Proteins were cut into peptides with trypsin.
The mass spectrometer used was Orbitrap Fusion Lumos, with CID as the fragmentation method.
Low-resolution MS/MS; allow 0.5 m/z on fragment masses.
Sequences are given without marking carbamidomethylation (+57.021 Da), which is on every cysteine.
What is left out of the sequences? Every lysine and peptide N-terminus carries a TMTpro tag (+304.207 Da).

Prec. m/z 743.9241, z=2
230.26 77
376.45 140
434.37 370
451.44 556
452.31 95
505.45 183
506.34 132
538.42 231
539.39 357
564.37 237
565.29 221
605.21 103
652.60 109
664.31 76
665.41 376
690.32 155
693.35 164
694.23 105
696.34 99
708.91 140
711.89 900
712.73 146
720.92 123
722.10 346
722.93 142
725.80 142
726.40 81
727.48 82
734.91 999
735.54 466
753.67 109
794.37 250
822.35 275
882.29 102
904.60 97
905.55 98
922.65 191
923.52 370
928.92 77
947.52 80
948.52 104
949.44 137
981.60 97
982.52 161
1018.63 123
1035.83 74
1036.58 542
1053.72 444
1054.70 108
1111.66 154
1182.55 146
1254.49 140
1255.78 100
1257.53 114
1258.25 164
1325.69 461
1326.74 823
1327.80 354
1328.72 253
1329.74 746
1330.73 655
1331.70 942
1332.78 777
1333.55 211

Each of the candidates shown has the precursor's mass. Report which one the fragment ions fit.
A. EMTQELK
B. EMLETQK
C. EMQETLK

C (EMQETLK). Counting the matched b and y ions gives 10 for A, 6 for B and 12 for C.

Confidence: very strong, 99%
Ion assignments:
y1 451.44
y2 564.37
y4 794.37
y5 922.65
y6 1053.72
b1 434.37
b3 693.35
b4 822.35
b5 923.52
b6 1036.58
y5-H2O 904.60
y6-H2O 1035.83
b6-H2O 1018.63
y3 or a3 665.41
y5-NH3 or b5-H2O 905.55
parent-H2O(2+) 734.91
y1 iso1 452.31
y6 iso1 1054.70